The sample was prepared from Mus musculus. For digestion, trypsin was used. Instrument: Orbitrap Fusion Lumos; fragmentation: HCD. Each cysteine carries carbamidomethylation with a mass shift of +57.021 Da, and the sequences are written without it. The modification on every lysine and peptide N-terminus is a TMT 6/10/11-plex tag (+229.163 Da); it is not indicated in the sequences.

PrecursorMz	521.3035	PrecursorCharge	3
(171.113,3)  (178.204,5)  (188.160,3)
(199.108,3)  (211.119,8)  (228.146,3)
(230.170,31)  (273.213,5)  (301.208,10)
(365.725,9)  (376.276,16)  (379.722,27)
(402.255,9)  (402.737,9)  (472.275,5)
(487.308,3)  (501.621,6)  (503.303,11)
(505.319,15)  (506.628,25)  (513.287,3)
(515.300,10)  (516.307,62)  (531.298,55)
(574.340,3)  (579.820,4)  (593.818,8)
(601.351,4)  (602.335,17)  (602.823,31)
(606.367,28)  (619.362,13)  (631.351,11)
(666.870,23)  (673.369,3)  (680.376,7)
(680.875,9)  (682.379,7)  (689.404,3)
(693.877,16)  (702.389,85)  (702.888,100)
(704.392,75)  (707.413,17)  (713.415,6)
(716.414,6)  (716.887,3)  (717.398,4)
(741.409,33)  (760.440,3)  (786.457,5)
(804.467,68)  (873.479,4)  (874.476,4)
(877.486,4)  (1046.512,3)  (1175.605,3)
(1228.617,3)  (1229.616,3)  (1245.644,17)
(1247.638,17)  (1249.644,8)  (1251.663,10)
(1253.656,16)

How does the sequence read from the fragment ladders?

The neutral mass of the precursor (m/z 521.3035, 3+) is 1560.889 Da.

Stepping through the y ions from the C-terminus, beginning from water plus a proton (19.018):
y1 376.276: +357.258 = K(+229.16)
y2 505.319: +129.043 = E
y3 606.367: +101.048 = T
y4 707.413: +101.046 = T
y5 804.467: +97.054 = P
Beyond the last y ion, up to the whole peptide (MH+): 757.43 = residues left unassigned

Series: b; read from: N-terminus; start: a proton (1.007):
b1 301.208: +300.201 = A with the terminal +229.16
b2 402.255: +101.047 = T
b3 531.298: +129.043 = E
b4 602.335: +71.037 = A

Given the precursor mass, the b ion at 602.335 and the y ion at 804.467 break bonds that are 156.10 apart: R

The peptide comes out as ATEARPTTEK, calculated mass 1560.888 Da.

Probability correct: 99%
Labelled peaks:
171.113 internal PT-CO
199.108 internal PT
228.146 internal AR
230.170 tag ion
273.213 a(1)
301.208 b(1)
376.276 y(1)
379.722 b(5)++
402.255 b(2)
402.737 y(5)++
472.275 y(6)-NH3++
487.308 y(2)-H2O
503.303 a(3)
505.319 y(2)
513.287 b(3)-H2O
515.300 precursor-H2O+++
516.307 y(7)++
531.298 b(3)
574.340 a(4)
593.818 b(9)++
602.335 b(4)
606.367 y(3)
631.351 y(9)++
689.404 y(4)-H2O
707.413 y(4)
741.409 b(5)-NH3
786.457 y(5)-H2O
804.467 y(5)